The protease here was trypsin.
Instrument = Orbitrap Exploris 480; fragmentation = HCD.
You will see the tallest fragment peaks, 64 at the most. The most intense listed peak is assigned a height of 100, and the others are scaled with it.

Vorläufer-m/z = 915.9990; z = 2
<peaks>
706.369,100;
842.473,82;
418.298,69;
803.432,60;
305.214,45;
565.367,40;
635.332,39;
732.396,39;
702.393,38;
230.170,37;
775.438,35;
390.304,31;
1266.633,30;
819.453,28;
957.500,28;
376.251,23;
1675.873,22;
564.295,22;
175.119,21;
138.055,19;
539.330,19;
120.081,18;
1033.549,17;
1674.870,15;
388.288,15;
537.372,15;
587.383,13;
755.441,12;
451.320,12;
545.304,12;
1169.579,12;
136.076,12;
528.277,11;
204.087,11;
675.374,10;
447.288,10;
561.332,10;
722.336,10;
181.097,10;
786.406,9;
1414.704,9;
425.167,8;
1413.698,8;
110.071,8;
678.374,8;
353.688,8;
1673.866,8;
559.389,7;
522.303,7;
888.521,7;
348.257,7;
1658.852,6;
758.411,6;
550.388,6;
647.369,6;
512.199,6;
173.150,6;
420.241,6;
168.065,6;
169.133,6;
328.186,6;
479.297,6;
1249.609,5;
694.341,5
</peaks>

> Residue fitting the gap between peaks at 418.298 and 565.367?
They sit 147.069 apart, and that matches phenylalanine (F) (residue mass 147.068).

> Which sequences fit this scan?
- [TMTpro]-LFPPDDSPLPVSSR, confident, 99%

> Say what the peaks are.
{"y1": 175.119, "y5": 545.304, "y7": 755.441, "y8": 842.473, "y9": 957.500, "y11": 1169.579, "y12": 1266.633, "y13": 1413.698, "b1": 418.298, "b2": 565.367, "y5-NH3": 528.277, "y12-NH3": 1249.609, "a1": 390.304, "a2": 537.372, "int PPDD": 425.167, "int PPDDS": 512.199, "immonium F": 120.081, "whole tag": 305.214, "y13 13C": 1414.704}